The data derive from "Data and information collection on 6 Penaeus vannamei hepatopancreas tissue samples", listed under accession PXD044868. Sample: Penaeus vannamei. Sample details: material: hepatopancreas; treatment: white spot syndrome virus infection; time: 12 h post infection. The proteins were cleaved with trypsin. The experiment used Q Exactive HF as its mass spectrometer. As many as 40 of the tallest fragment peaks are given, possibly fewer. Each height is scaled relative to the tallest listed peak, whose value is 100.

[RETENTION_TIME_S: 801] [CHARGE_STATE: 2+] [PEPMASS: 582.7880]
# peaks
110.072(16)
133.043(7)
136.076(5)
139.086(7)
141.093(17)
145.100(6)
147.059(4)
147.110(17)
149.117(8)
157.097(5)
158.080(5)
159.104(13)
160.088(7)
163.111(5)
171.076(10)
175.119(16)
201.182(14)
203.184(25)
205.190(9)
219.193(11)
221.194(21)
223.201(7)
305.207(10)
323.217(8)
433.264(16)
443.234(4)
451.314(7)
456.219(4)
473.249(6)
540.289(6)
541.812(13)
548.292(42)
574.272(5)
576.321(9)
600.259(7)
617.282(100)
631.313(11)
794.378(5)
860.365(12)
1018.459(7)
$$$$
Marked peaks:
mz,ion
133.043,immonium C(cam)
175.119,y_1
433.264,b_1
548.292,b_2
574.272,precursor-17^2
600.259,y_5-17
617.282,y_5
Match: [iTRAQ8plex]-QDPANC[Carbamidomethyl]R, probability 0.75
Measured neutral mass: 1163.561 Da